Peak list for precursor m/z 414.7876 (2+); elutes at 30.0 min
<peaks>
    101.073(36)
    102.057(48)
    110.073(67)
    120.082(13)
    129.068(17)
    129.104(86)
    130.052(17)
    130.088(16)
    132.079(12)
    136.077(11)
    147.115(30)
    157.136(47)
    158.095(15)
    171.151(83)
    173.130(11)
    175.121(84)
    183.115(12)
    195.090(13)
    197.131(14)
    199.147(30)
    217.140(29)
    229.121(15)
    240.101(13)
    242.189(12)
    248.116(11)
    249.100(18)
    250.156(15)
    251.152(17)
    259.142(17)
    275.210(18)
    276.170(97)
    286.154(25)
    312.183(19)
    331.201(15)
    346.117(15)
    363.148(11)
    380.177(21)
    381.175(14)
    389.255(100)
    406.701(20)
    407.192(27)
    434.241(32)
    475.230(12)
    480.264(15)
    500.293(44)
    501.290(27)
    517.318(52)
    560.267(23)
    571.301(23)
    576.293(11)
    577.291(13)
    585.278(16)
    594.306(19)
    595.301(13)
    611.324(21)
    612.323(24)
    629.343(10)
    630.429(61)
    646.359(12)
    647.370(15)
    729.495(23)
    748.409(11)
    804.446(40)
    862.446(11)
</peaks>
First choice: VVEIIKK
Estimated probability: 0.45
Not ruled out: VVEILKK, 0.45
Mass alone cannot separate the I and L versions.
Fragment matches for the first candidate:
- 102.057: imm(E)
- 129.104: y1-H2O
- 130.088: y1-NH3
- 147.115: y1
- 171.151: a2
- 199.147: b2
- 275.210: y2
- 630.429: y5
- 729.495: y6

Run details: Experimental condition: material: bacterial cells; medium: meat simulation medium; time: exponential growth phase. Proteolysis: trypsin. How were the spectra acquired? On Q Exactive HF-X, using HCD.